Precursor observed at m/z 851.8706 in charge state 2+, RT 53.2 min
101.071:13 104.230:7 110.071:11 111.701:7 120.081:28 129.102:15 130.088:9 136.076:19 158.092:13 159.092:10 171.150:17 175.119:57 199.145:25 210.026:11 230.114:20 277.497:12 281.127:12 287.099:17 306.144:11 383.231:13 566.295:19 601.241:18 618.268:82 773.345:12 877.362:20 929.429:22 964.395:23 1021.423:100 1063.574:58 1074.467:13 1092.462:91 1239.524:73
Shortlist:
* AASSFFAGSC(+57.02)VPC(+57.02)ADR (0.99)
Chemical formula: C71H107N21O24S2 | Calculated monoisotopic mass: 1701.7239 Da | Precursor mass error: +1.6 ppm | From protein: Serotransferrin (LOC113916747, A0A6J2CBT6) | Position in protein: 168-183 | Organism: Zalophus californianus | Residues the ladder does not order: A1-S3, S4-F5, C10-V11, P12-D15
Matched peaks:
1021.42  y9
1092.46  y10
618.27  y5
1239.52  y11
175.12  y1
120.08  immonium F
964.40  y8
877.36  y7
230.11  b3
601.24  y5-NH3
158.09  y1-NH3

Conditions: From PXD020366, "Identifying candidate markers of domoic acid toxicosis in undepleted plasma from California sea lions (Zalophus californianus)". The sample was obtained from Zalophus californianus. The sample: material: plasma, undepleted. Proteolytic enzyme: trypsin. Analysis was carried out on Orbitrap Fusion Lumos.